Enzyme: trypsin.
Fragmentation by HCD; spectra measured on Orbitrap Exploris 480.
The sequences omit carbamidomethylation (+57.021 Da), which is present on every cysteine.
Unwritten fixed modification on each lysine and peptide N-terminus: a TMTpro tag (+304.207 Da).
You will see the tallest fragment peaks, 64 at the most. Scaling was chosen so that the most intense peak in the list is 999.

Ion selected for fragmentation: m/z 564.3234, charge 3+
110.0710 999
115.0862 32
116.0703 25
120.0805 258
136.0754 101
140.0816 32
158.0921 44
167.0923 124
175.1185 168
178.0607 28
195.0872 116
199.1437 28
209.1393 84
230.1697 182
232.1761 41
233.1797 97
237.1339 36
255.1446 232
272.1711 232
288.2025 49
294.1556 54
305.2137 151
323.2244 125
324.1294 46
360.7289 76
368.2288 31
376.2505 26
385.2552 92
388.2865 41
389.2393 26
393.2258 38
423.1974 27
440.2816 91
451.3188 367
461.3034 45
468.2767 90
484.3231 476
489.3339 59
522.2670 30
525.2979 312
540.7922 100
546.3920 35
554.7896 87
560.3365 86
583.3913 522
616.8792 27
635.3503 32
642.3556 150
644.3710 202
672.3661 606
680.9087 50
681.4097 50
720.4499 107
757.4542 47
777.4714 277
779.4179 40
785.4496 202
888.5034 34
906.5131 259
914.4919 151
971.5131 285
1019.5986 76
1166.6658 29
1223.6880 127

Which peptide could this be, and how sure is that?
YGFIEGHVVIPR (confidence 99%)

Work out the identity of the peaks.
110.0710  imm. H
120.0805  imm. F
136.0754  imm. Y
158.0921  y1-NH3+
167.0923  int(GH-CO)
175.1185  y1+
195.0872  int(GH)
199.1437  int(VV)
209.1393  int(HV-CO)
237.1339  int(HV)
255.1446  y2-NH3+
272.1711  y2+
294.1556  int(GHV)
305.2137  tag ion
324.1294  int(EGH)
360.7289  y6++
368.2288  y3-NH3+
385.2552  y3+
389.2393  y7++
393.2258  int(GHVV)
423.1974  int(EGHV)
440.2816  a1+
468.2767  b1+
484.3231  y4+
525.2979  b2+
554.7896  b7++
583.3913  y5+
644.3710  a3+
672.3661  b3+
720.4499  y6+
757.4542  a4+
777.4714  y7+
785.4496  b4+
888.5034  y8-H2O+
906.5131  y8+
914.4919  b5+
971.5131  b6+
1019.5986  y9+
1166.6658  y10+
1223.6880  y11+

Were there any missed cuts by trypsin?
No missed sites.

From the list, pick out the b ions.
b1, b2, b3, b4, b5, b6 and b7.